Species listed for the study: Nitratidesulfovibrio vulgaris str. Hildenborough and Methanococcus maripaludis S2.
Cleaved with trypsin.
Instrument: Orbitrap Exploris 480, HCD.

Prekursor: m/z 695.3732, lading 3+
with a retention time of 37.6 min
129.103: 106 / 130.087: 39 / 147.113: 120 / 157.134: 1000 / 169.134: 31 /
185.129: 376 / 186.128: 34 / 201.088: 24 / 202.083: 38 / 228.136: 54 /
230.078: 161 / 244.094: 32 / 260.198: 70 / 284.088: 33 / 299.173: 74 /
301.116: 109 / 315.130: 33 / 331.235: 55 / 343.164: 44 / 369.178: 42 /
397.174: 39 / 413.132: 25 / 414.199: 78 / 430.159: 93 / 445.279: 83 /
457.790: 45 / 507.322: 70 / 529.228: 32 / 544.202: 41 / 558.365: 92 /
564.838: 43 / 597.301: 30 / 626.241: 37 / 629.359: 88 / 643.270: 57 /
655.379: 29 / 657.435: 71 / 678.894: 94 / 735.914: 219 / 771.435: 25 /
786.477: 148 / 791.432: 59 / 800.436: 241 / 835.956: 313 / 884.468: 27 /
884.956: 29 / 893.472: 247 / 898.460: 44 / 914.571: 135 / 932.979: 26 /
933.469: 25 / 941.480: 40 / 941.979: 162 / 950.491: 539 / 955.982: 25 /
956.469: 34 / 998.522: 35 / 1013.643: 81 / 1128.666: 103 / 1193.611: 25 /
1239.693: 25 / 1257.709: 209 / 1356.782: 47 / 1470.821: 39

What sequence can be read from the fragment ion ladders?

At charge 3+, a precursor m/z of 695.3732 gives a neutral mass of 2083.098 Da.

Series: y; read from: C-terminus; start: water plus a proton (19.018):
y1 147.113: +128.095 = K
y2 260.198: +113.085 = L/I
y3 331.235: +71.037 = A
y4 445.279: +114.044 = N
y5 558.365: +113.086 = L/I
y6 657.435: +99.070 = V
y7 786.477: +129.042 = E
y8 914.571: +128.094 = K
y9 1013.643: +99.072 = V
y10 1128.666: +115.023 = D
y11 1257.709: +129.043 = E
y12 1356.782: +99.073 = V
y13 1470.821: +114.039 = N
Delta mass, final y ion to intact peptide (MH+): 613.28 = a gap that this step does not resolve

From a start of one proton (1.007), the b ions read from the N-terminal end:
b2 185.129: +184.122 = a gap that may be A + L/I (this step gives no order)
b3 299.173: +114.044 = N
b4 414.199: +115.026 = D

Between the cleavages of b 414.199 and y 1470.821, by the precursor mass: 200.09 = a gap that may be A + E (this step gives no order)

Reading, N- to C-terminus: [gap 184.122]ND[gap 200.09]NVEDVKEVLNALK (unresolved stretches are given as masses). Read L as L or I.

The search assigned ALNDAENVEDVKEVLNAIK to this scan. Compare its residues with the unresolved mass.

AL accounts for the 184.122 gap (calc. 184.121).
AE accounts for the 200.09 gap (calc. 200.080).
Whole peptide: calculated 2083.080 Da, measured 2083.098.

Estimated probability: 99%
Peak annotations:
  147.113 y1
  260.198 y2
  331.235 y3
  445.279 y4
  558.365 y5
  657.435 y6
  786.477 y7
  914.571 y8
  457.790 y8++
  1013.643 y9
  507.322 y9++
  1128.666 y10
  564.838 y10++
  1257.709 y11
  629.359 y11++
  1356.782 y12
  678.894 y12++
  1470.821 y13
  735.914 y13++
  800.436 y14++
  835.956 y15++
  893.472 y16++
  950.491 y17++
  185.129 b2
  299.173 b3
  414.199 b4
  129.103 y1-H2O
  130.087 y1-NH3
  1239.693 y11-H2O
  791.432 y14-H2O++
  884.468 y16-H2O++
  884.956 y16-NH3++
  941.480 y17-H2O++
  941.979 y17-NH3++
  998.522 y18-NH3++
  397.174 b4-NH3
  157.134 a2
  201.088 int AE
  202.083 int ND-CO
  228.136 int LN
  230.078 int ND
  244.094 int EN
  301.116 int NDA
  315.130 int AEN
  343.164 int LND
  430.159 int NDAE